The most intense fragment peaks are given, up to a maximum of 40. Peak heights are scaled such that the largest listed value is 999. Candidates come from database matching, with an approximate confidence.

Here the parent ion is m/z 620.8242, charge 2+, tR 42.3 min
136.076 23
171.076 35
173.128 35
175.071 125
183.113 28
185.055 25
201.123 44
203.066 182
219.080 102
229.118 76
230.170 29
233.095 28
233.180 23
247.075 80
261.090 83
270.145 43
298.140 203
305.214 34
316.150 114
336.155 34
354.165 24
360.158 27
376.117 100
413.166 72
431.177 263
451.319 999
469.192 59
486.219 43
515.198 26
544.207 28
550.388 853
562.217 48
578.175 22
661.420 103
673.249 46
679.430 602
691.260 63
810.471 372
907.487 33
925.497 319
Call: DSLDMEVK(tmtpro)
Assignment confidence: confident
Chemical formula: C46[13C]7H90N10[15N]2O19S | Theoretical neutral mass: 1239.6341 Da | Error: -0.2 ppm | Cleavages seen: 6 of 7 | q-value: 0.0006 | From protein: Endophilin-A1 (Sh3gl2, Q62420) | Taxon: Mus musculus | Observed mass: 1239.634 Da | Order not fixed by the main ion series: D1-S2
Fragment assignments:
| m/z | ion |
|---|---|
| 451.319 | y1 |
| 550.388 | y2 |
| 679.430 | y3 |
| 810.471 | y4 |
| 925.497 | y5 |
| 431.177 | b4 |
| 298.140 | b3-H2O |
| 203.066 | b2 |
| 175.071 | a2 |
| 316.150 | b3 |
| 661.420 | y3-H2O |
| 219.080 | int. DM-CO |
| 376.117 | int. DME |
| 261.090 | int. ME |
| 247.075 | int. DM |
| 229.118 | int. LD |
| 413.166 | b4-H2O |
| 691.260 | b6 |
| 562.217 | b5 |
| 673.249 | b6-H2O |
| 201.123 | int. SL |
| 173.128 | int. SL-CO |
| 305.214 | cleaved tag |
| 907.487 | y5-H2O |
| 233.095 | int. ME-CO |
| 544.207 | b5-H2O |
| 183.113 | int. SL-H2O |
| 360.158 | int. LDM |
| 185.055 | b2-H2O |

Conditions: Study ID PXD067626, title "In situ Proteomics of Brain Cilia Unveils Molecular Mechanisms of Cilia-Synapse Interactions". Sampled organism(s): Mus musculus. Streptavidin bead enrichment of biotinylated proteins, on-bead trypsin digestion, TMTpro labelling, pooling, high-pH reversed-phase fractionation (6 or 12 fractions); nanoLC on Accucore C18 with FAIMS on Orbitrap Exploris 480 or Ascend, HCD MS2. Sample conditions: extract: streptavidin-enriched biotinylated proteins; fraction: fraction 1. Digested with trypsin. The spectra were recorded with HCD fragmentation.